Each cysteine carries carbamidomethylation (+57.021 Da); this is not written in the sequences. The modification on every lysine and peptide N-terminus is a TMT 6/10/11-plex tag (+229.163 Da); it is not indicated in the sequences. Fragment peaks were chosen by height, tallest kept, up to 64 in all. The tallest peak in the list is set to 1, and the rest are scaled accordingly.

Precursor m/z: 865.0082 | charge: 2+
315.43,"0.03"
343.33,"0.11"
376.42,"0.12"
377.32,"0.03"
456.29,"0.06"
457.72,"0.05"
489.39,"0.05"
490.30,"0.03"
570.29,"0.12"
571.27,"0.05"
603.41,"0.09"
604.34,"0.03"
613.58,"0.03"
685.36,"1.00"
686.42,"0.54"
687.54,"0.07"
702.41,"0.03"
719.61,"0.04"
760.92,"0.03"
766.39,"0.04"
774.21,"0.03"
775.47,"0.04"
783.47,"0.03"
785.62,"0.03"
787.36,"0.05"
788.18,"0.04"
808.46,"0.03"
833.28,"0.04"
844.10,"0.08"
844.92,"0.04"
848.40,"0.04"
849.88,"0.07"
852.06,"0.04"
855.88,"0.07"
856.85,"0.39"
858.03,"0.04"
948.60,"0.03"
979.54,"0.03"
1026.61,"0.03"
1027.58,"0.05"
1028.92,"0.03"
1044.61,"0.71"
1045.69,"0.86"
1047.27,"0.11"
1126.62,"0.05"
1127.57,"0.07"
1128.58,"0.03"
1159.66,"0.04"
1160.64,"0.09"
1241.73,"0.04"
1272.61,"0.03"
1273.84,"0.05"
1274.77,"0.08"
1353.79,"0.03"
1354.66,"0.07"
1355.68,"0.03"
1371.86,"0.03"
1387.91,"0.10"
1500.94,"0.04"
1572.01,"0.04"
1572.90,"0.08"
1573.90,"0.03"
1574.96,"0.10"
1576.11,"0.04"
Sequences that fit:
#1 LLNDPNMVNLK (confidence 99%)
Modified residues: only the fixed ones
Formula: C71[13C]8H135N17[15N]2O21S
Monoisotopic mass: 1728.0010 Da
Mass error: +0.5 ppm
Cleavages seen: 8 of 10
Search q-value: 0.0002
From protein: Uncharacterized protein (PAPYR_8014, A0ABQ8UG89)
Precursor neutral mass: 1728.002 Da
Residues whose order the peaks leave open: P5-M7
Peak annotations:
- b1, 343.33
- y1, 376.42
- y1 isotope, 377.32
- b2, 456.29
- y2, 489.39
- b3, 570.29
- b3 isotope, 571.27
- y3, 603.41
- y3 isotope, 604.34
- b4, 685.36
- b4 isotope, 686.42
- y4, 702.41
- precursor-NH3++, 856.85
- y7-H2O, 1026.61
- y7, 1044.61
- b8, 1126.62
- y8, 1159.66
- b10, 1353.79

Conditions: The sample derives from Paratrimastix pyriformis. Conditions of this sample: material: cells; tmt channels: differential centrifugation subcellular fractions (LOPIT). The enzyme used for digestion was trypsin. Acquisition: CID on Orbitrap Fusion. The fragment scans are low resolution (about ±0.5 m/z).